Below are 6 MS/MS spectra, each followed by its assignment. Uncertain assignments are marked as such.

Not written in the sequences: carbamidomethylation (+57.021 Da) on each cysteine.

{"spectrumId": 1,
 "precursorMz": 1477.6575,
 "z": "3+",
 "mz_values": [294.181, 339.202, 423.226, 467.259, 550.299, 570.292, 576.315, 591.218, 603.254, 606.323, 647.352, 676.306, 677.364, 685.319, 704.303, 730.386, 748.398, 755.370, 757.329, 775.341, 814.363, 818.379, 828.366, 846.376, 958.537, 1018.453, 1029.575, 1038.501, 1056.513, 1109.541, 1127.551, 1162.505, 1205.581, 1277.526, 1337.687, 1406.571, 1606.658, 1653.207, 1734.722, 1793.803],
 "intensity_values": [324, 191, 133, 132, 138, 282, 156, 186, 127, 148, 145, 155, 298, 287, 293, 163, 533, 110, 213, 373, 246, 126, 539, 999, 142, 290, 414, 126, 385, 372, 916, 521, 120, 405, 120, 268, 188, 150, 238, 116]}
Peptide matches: unassigned

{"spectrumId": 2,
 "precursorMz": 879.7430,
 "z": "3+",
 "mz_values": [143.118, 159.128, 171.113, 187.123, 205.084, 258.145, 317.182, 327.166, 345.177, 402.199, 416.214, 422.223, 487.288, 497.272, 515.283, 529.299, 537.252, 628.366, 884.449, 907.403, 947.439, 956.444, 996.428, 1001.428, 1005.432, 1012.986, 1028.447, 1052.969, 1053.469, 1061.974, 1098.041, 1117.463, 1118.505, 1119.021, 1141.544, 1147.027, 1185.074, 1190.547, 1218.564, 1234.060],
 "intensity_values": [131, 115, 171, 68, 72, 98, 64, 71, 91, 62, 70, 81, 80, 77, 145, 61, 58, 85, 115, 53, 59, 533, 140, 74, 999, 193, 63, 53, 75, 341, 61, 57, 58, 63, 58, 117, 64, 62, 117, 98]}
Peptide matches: unidentified

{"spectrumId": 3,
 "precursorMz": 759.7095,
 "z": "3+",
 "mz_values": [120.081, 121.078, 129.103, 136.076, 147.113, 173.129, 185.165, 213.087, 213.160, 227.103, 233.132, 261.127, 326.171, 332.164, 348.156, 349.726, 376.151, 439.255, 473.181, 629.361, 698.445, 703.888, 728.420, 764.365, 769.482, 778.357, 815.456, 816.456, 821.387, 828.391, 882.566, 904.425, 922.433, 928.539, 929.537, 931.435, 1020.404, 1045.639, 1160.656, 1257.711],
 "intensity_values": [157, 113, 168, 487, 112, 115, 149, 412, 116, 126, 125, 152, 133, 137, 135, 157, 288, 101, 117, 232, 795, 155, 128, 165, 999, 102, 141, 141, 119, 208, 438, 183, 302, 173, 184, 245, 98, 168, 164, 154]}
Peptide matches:
- M(+15.99)LAYS(+79.97)TVGTPDYIAPEVLLK, probability 0.60
- M(+15.99)LAYST(+79.97)VGTPDYIAPEVLLK, probability 0.35
- M(+15.99)LAYSTVGT(+79.97)PDYIAPEVLLK, probability 0.05
Fragment matches (best match): y(1)-H2O = 129.103 | imm. Y = 136.076 | y(1) = 147.113 | int(VL-CO) = 185.165 | int(PD) = 213.087 | int(VL) = 213.160 | int(PE) = 227.103 | a(2) = 233.132 | b(2) = 261.127 | int(PEV) = 326.171 | b(3) = 332.164 | y(6)^2 = 349.726 | int(PDY) = 376.151 | int(PEVL) = 439.255 | y(11)^2 = 629.361 | y(6) = 698.445 | b(7)-H3PO4 = 764.365 | y(7) = 769.482 | b(8)-H3PO4 = 821.387 | y(8) = 882.566 | b(9)-H3PO4 = 922.433 | b(9) = 1020.404 | y(9) = 1045.639 | y(10) = 1160.656 | y(11) = 1257.711

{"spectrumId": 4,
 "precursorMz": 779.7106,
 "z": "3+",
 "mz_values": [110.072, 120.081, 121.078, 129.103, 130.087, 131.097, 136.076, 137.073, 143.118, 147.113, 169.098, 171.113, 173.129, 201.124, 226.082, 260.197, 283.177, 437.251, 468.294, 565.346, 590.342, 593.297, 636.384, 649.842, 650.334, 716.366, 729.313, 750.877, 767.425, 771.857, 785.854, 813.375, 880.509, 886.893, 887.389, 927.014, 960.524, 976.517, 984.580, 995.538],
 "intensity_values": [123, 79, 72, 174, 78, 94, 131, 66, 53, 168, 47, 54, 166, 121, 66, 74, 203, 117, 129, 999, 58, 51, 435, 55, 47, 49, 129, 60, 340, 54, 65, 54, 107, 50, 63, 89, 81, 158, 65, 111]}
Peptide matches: no reliable match

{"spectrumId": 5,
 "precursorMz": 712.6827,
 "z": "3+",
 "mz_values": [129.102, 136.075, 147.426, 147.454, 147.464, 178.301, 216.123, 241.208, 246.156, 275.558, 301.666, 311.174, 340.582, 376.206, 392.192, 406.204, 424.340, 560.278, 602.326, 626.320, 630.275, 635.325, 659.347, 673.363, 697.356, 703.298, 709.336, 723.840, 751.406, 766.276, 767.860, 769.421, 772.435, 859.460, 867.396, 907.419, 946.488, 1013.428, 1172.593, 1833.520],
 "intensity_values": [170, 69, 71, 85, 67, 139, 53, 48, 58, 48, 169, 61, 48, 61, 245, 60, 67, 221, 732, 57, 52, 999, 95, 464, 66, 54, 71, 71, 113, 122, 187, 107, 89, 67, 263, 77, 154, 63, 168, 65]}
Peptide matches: no confident match

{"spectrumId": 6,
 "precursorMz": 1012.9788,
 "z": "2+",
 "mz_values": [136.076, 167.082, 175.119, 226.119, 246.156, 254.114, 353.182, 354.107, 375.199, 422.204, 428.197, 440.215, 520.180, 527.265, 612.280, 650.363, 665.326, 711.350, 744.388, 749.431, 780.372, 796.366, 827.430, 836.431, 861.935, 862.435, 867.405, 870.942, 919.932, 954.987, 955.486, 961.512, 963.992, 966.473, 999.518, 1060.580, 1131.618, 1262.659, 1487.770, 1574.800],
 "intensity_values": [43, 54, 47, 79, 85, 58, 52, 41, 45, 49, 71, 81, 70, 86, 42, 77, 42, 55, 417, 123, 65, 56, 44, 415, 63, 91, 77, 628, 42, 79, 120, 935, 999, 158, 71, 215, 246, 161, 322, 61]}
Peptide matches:
- SVS(+79.97)PSPQMAVPDVFKEAR, probability 0.95
Mods: phosphorylation on S3; Calculated mass: 2023.9438 Da; Explained intensity: 88%; Backbone bonds with an ion: 13 of 17; Order not shown by the fragments: S1-V2, P6-Q7, P11-D12, F14-K15
Fragment matches: y(1) = 175.119 | int(PQ) = 226.119 | y(2) = 246.156 | b(4)-H3PO4 = 353.182 | b(3) = 354.107 | y(3) = 375.199 | int(PQMA) = 428.197 | b(5)-H3PO4 = 440.215 | b(5)-H2O = 520.180 | int(PQMAV) = 527.265 | int(PSPQMA) = 612.280 | y(5) = 650.363 | b(7)-H3PO4 = 665.326 | y(13)^2 = 744.388 | y(6) = 749.431 | b(8)-H3PO4 = 796.366 | y(15)-H2O^2 = 827.430 | y(15)^2 = 836.431 | b(9)-H3PO4 = 867.405 | y(16)-H3PO4^2 = 870.942 | y(16)^2 = 919.932 | y(8) = 961.512 | precursor-H3PO4^2 = 963.992 | b(10)-H3PO4 = 966.473 | y(9) = 1060.580 | y(10) = 1131.618 | y(11) = 1262.659 | y(13) = 1487.770 | y(14) = 1574.800

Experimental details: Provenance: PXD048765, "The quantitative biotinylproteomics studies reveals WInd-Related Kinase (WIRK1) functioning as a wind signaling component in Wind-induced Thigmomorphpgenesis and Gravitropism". Origin (species): Arabidopsis thaliana. Arabidopsis transgenic plants expressing TurboID alone or fused to MKK1 or MKK2 were grown with biotin and estradiol, given a short wind treatment, and analysed by proximity-labeling biotinylproteomics with 15N/14N metabolic labeling. The aim was to find proteins near MKK1 and MKK2 in wind force signaling. Measured on Orbitrap Fusion Lumos.